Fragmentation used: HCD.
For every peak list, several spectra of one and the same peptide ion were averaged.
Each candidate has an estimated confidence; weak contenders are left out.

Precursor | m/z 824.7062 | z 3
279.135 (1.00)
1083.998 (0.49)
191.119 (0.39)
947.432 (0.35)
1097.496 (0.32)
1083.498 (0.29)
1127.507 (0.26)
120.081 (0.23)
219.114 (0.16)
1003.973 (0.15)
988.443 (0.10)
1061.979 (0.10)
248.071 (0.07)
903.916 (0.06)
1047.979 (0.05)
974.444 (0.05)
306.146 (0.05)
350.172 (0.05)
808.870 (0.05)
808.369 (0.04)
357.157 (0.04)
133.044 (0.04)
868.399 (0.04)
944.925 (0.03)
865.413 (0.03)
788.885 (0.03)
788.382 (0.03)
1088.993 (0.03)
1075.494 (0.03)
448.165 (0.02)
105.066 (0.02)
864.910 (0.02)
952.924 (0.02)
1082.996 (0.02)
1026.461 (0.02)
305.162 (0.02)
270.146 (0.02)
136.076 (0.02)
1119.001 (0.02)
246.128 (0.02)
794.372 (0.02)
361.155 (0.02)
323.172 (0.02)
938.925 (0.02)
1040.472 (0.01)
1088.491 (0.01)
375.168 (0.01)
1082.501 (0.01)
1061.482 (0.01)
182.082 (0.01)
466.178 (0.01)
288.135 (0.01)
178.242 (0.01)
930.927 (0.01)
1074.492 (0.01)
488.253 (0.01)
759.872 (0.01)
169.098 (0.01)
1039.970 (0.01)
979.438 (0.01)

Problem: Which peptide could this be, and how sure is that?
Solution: AFSC(+57.02)ISAC(+57.02)GPRPGRC(+57.02)C(+57.02)ITAAPY [0.99]

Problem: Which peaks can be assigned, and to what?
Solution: {"imm(F)": 120.081, "imm(C(cam))": 133.044, "imm(Y)": 136.076, "internal-AP": 169.098, "y1": 182.082, "a2": 191.119, "b2": 219.114, "internal-SC(+57.02)": 248.071, "y2": 279.135, "b3-H2O": 288.135, "b3": 306.146, "y3": 350.172, "internal-C(+57.02)IT-H2O": 357.157, "internal-SC(+57.02)I": 361.155, "internal-C(+57.02)IT": 375.168, "b4-H2O": 448.165, "b4": 466.178, "y13^2": 759.872, "y14^2": 788.382, "y14^2 M+1": 788.885, "y15^2": 868.399, "y16^2": 903.916, "y17-NH3^2": 938.925, "y17^2": 947.432, "y18^2": 1003.973, "b18^2": 1026.461, "b19^2": 1061.979, "y19^2": 1083.998, "b20-H2O^2": 1088.491, "b20-NH3^2": 1088.993, "b20^2": 1097.496, "y20-NH3^2": 1119.001, "y20^2": 1127.507}

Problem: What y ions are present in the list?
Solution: y1, y2, y3, y13, y14, y15, y16, y17, y18, y19 and y20.

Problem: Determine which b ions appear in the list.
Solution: b2, b3, b4, b18, b19 and b20.